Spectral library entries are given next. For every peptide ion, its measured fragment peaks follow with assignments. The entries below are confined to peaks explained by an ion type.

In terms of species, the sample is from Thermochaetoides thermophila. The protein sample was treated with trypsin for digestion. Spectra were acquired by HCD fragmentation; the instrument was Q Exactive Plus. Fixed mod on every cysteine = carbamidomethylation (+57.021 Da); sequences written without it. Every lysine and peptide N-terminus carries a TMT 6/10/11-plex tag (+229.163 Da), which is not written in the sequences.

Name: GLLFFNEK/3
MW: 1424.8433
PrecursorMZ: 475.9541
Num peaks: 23
120.0806 999 imm F
226.0819 13 int(NE-H2O)
230.1698 105 intact tag
244.0925 13 int(NE)
244.1570 17 y2-H2O^2+
262.1181 33 int(FN)
287.1911 44 b1
372.2802 87 a2
376.2750 292 y1
400.2749 345 b2
485.3644 98 a3
487.3071 57 y2-H2O
505.3179 224 y2
513.3591 804 b3
601.3459 15 y3-H2O
602.3343 222 y3-NH3
619.3605 301 y3
632.4328 131 a4
660.4276 509 b4
749.4030 110 y4-NH3
766.4294 52 y4
779.5015 25 a5
807.4970 46 b5
Match confidence: confident

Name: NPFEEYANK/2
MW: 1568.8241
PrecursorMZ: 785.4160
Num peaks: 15
136.0751 138 imm Y
230.1696 999 intact tag
316.2183 146 a1
344.2119 706 b1
376.2746 463 y1
490.3168 184 y2
561.3542 148 y3
717.3743 162 b4
724.4182 151 y4
776.4077 773 precursor-H2O^2+
846.4195 174 b5
853.4578 158 y5
982.4965 139 y6
1009.4814 117 b6
1226.6226 632 y8
Match confidence: confident